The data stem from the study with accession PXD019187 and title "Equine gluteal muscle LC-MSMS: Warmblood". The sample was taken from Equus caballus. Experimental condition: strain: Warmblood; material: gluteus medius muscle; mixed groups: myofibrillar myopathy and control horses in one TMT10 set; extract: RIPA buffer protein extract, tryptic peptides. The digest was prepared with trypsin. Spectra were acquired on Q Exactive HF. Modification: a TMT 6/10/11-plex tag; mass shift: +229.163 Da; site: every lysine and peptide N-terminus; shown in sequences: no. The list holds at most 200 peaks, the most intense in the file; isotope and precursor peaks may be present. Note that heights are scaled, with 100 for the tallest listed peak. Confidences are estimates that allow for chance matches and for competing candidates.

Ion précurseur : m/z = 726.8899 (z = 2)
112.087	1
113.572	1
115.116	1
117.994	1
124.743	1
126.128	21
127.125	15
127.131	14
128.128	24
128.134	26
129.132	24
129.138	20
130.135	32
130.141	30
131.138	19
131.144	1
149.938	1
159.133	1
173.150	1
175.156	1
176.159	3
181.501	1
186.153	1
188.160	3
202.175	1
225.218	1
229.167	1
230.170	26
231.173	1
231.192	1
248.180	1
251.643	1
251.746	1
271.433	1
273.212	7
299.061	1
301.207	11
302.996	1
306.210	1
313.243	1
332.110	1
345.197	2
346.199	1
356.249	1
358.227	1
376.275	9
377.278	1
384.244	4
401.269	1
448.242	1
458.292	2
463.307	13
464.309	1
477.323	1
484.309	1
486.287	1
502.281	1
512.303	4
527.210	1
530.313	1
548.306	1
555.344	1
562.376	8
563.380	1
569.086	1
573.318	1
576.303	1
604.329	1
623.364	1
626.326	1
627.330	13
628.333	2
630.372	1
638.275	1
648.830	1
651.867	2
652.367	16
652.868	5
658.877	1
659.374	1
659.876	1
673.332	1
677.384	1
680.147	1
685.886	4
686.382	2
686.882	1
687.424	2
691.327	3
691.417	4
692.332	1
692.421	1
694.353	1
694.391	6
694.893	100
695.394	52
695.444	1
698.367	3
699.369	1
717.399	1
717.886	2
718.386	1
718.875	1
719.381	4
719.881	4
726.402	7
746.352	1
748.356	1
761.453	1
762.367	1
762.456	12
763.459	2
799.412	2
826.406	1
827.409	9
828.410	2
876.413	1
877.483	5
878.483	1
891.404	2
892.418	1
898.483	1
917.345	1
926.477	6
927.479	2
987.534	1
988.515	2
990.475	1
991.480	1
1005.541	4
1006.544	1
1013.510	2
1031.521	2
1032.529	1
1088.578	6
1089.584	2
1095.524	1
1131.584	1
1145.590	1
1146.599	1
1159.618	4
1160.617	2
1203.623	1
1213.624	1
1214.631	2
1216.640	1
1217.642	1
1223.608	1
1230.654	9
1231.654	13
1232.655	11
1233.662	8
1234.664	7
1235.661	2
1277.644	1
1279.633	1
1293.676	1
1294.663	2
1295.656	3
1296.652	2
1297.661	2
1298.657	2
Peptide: AM[Oxidation]QDAEVSK
ID confidence: secure, 99%
Modifications: oxidation on M2
Backbone bonds with an ion: 8 of 8
Order taken from the database: none
Fragment assignments:
mz,ion
126.13,reporter
127.13,reporter
127.13,reporter
128.13,reporter
128.13,reporter
129.13,reporter
129.14,reporter
130.14,reporter
130.14,reporter
131.14,reporter
131.14,reporter
230.17,cleaved tag
231.17,cleaved tag iso1
273.21,a1
301.21,b1
376.28,y1
377.28,y1 iso1
384.24,b2-CH4SO
448.24,b2
463.31,y2
464.31,y2 iso1
512.30,b3-CH4SO
548.31,a3
562.38,y3
563.38,y3 iso1
576.30,b3
627.33,b4-CH4SO
628.33,b4-CH4SO iso1
691.33,b4
691.42,y4
692.33,b4 iso1
692.42,y4 iso1
694.89,precursor-CH4SO++
695.39,precursor-CH4SO++ iso1
698.37,b5-CH4SO
699.37,b5-CH4SO iso1
717.89,precursor-H2O++
718.39,precursor-H2O++ iso1
762.37,b5
762.46,y5
763.46,y5 iso1
827.41,b6-CH4SO
828.41,b6-CH4SO iso1
877.48,y6
878.48,y6 iso1
891.40,b6
926.48,b7-CH4SO
927.48,b7-CH4SO iso1
987.53,y7-H2O
988.52,y7-NH3
990.48,b7
991.48,b7 iso1
1005.54,y7
1006.54,y7 iso1
1013.51,b8-CH4SO
1088.58,y8-CH4SO
1089.58,y8-CH4SO iso1